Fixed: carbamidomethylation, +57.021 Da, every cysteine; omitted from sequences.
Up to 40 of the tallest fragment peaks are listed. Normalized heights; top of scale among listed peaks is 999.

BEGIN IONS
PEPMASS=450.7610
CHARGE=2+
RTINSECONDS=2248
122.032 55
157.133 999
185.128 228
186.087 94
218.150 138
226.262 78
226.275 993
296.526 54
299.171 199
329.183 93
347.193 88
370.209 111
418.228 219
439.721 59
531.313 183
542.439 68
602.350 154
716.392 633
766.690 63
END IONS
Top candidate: AINALAEAK
Estimated probability: 99%
Monoisotopic mass: 899.5076 Da | Precursor mass error: -0.2 ppm | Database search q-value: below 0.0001 | From protein: Signal recognition particle subunit SRP68 (CHLRE_06g267100v5, A0A2K3DN40) | Location: 343-351 | Residues the ladder does not order: A1-I2, A8-K9
Fragment assignments: a2 (157.13) | y7 (716.39) | b2 (185.13) | y4 (418.23) | b3 (299.17) | y5 (531.31) | y6 (602.35) | y2 (218.15) | b4 (370.21) | internal NA (186.09) | y3-H2O (329.18) | y3 (347.19)

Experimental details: Organisms in this study: Synechocystis sp. PCC 6803 and Chlamydomonas reinhardtii. The study identifies interaction partners of the chloroplast protein VIA1 and the thylakoid remodelling factor VIPP1, using FLAG and anti-VIPP1 co-immunoprecipitation with mass spectrometry in Chlamydomonas reinhardtii under standard and high light, in wild type and via1 backgrounds, with bead-only or untagged controls. A FLAG IP of a tagged VIA1 ortholog in Synechocystis sp. PCC 6803 tests conservation. Sample details: extract: co-immunoprecipitation eluate, in-gel trypsin digest. Protease: trypsin. Fragmentation used: HCD.